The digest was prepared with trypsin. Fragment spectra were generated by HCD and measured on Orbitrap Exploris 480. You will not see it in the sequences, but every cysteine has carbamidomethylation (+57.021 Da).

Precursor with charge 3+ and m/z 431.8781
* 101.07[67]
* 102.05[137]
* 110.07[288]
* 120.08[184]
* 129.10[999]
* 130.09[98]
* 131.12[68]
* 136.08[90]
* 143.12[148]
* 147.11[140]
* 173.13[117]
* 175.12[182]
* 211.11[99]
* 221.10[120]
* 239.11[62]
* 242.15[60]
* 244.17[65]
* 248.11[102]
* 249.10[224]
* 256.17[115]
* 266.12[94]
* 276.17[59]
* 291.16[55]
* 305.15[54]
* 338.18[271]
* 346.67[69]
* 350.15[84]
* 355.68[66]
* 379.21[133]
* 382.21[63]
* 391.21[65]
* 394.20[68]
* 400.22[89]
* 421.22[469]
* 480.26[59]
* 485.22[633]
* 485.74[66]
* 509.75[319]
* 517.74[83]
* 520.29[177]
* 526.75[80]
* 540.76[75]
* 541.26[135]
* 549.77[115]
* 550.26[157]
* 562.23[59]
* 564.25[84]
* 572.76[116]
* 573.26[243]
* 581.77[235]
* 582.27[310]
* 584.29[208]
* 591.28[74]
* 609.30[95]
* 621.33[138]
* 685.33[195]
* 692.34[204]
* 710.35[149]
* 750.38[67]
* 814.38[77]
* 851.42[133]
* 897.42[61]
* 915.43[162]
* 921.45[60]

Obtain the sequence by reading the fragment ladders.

Precursor: m/z 431.8781; charge: 3+; neutral mass: 1292.612 Da.

Reading from the C-terminal end, the y series starts at water plus a proton (19.018):
y1 175.12: +156.10 = R
y2 338.18: +163.06 = Y
y3 485.22: +147.04 = M(+15.99)
y4 584.29: +99.07 = V
y5 685.33: +101.04 = T
y6 814.38: +129.05 = E
y7 915.43: +101.05 = T
Gap from the last y ion to MH+: 378.19 = an unresolved gap

b series, N-terminal end first, starting from the mass of a proton (1.007):
b2 242.15: +241.14 = perhaps L/I + Q (order unknown)
b3 379.21: +137.06 = H
b4 480.26: +101.05 = T
b5 609.30: +129.04 = E
b6 710.35: +101.05 = T

The steps fix (241.14 Da)HTETVM(+15.99)YR, where a mass stands for residues that they leave open.

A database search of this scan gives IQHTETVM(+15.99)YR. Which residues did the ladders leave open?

241.14 Da is IQ, whose residues add up to 241.143.
Total: 1292.618 Da calculated, 1292.612 Da from the precursor.

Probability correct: 0.99
Fragment assignments: imm. Q at 101.07; imm. E at 102.05; imm. H at 110.07; imm. Y at 136.08; y1 at 175.12; int. HT-H2O at 221.10; int. HT at 239.11; b2 at 242.15; int. QH at 266.12; b5^2 at 305.15; y2 at 338.18; b6-H2O^2 at 346.67; b6^2 at 355.68; b3 at 379.21; y3-CH4SO at 421.22; b4 at 480.26; y3 at 485.22; y8-H2O^2 at 517.74; y4-CH4SO at 520.29; y8^2 at 526.75; y9-H2O^2 at 581.77; y9-NH3^2 at 582.27; y4 at 584.29; b5-H2O at 591.28; b5 at 609.30; y5-CH4SO at 621.33; y5 at 685.33; b6-H2O at 692.34; b6 at 710.35; y6-CH4SO at 750.38; y6 at 814.38; y7-CH4SO at 851.42; y7-H2O at 897.42; y7 at 915.43